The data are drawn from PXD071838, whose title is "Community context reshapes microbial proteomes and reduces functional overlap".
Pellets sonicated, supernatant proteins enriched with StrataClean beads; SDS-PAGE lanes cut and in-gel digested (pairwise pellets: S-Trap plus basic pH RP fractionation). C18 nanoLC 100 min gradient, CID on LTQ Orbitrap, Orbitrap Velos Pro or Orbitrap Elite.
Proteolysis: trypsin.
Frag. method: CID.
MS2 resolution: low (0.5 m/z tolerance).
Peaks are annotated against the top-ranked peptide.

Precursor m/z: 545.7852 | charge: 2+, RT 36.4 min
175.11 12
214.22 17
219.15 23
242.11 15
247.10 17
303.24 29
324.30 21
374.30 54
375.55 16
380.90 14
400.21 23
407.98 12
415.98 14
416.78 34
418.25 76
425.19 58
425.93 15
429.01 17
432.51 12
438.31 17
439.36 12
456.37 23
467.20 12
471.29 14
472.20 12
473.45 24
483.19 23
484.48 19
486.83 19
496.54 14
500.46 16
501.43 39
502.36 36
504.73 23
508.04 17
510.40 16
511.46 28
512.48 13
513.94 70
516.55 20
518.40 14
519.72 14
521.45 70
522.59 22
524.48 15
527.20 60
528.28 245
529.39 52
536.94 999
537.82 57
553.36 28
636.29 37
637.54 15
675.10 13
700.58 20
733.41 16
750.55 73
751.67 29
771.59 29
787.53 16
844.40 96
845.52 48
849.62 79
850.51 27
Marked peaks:
y2 +QR: 303.24
y3 +A: 374.30
y4 +F: 521.45
y5 +D: 636.29
y6 +N: 750.55
y7 +V: 849.62
b3-17: 324.30
b5-17: 553.36
b7-17: 771.59
parent-18^2: 536.94
y4+i: 522.59
y6+i: 751.67
y7+i: 850.51
Rank 1: QIVNDFAQR
Probability correct: 99%
Mods: none | Error: -0.8 ppm | Share of listed intensity explained: 50% | Cleavages seen: 6 of 8 | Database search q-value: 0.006